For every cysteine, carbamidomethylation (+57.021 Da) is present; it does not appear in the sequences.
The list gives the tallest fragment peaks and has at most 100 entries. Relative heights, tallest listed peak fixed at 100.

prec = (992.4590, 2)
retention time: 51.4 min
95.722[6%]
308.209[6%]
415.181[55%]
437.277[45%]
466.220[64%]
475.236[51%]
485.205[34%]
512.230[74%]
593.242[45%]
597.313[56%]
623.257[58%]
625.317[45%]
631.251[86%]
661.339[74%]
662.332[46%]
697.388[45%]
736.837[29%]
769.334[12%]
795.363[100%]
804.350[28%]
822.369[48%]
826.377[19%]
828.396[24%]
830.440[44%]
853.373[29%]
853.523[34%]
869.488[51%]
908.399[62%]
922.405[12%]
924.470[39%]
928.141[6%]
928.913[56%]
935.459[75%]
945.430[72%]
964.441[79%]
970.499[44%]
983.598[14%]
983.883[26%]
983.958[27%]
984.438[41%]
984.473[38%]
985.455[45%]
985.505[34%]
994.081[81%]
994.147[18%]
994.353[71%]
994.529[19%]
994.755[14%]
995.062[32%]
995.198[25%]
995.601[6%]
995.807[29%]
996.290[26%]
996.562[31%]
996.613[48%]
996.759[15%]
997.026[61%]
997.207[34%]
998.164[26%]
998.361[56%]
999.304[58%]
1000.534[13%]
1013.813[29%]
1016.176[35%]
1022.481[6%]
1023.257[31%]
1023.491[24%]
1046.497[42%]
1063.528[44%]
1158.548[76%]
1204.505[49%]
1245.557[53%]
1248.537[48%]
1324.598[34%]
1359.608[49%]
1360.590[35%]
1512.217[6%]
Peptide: PALDDLNSHVTCSVYHR - fairly confident, 85%
Modified residues: only the fixed ones
Formula: C84H130N26O28S
Share of listed intensity explained: 22%
Bonds covered: 8 of 16
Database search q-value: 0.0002
Measured neutral mass: 1982.903 Da
Peptide ends: one end was not made by the enzyme
Order not fixed by the main ion series: P1-A2, L3-D5, H9-V10, T11-C12, S13-V14, Y15-R17
Assignments: 475.236: y3, 512.230: b5, 625.317: b6, 661.339: y5, 736.837: y12²⁺, 804.350: y6-NH3, 826.377: b8, 908.399: y15²⁺, 922.405: y7, 945.430: b9-H2O, 983.958: prec-NH3²⁺, 1158.548: y9, 1245.557: y10, 1359.608: y11

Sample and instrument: The study asks how antifreeze protein III (AFP III) protects cynomolgus macaque sperm during cryopreservation. Sperm proteomes of three groups were compared: fresh sperm, sperm frozen-thawed without AFP III, and sperm frozen-thawed with 0.1 µg/ml AFP III. Recorded for this sample: organism: Macaca fascicularis; material: sperm. The proteins underwent trypsin digestion. Measurements were performed with timsTOF Pro as the instrument.